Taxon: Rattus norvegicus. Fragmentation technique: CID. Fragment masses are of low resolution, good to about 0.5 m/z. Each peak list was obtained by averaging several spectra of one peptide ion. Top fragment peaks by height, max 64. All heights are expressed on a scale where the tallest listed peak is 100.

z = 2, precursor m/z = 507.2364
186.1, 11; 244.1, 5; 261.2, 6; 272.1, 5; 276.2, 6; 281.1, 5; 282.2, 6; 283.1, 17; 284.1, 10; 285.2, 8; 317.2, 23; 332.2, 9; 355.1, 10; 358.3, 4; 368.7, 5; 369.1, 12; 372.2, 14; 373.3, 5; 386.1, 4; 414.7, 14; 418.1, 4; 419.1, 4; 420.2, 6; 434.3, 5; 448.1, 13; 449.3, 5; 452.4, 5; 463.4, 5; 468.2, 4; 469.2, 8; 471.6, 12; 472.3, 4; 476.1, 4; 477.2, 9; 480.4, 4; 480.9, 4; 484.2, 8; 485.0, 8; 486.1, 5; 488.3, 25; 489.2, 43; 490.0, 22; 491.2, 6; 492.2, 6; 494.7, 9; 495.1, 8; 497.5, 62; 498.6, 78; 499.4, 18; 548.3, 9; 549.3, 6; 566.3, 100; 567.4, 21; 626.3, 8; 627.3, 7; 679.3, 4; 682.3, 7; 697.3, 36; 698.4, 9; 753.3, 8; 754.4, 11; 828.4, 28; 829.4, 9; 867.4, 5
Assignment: ANMMPHANK
Chance of being right: 99%
Next best: -
Mods: none | Calculated monoisotopic mass: 1012.4583 Da | Matched intensity: 49% | Source protein: Apolipoprotein A-IV (Apoa4, P02651) | Organism: Rattus norvegicus | Stretches of unproven order: A1-N2
Fragment matches: 186.1: b2 | 244.1: y2-17 | 261.2: y2 | 317.2: b3 | 332.2: y3 | 414.7: y7^2+ | 420.2: a4 | 448.1: b4 | 449.3: b4 isotope | 469.2: y4 | 498.6: parent-18^2+ | 548.3: y5-18 | 566.3: y5 | 567.4: y5 isotope | 679.3: y6-18 | 682.3: b6 | 697.3: y6 | 698.4: y6 isotope | 753.3: b7 | 828.4: y7 | 829.4: y7 isotope | 867.4: b8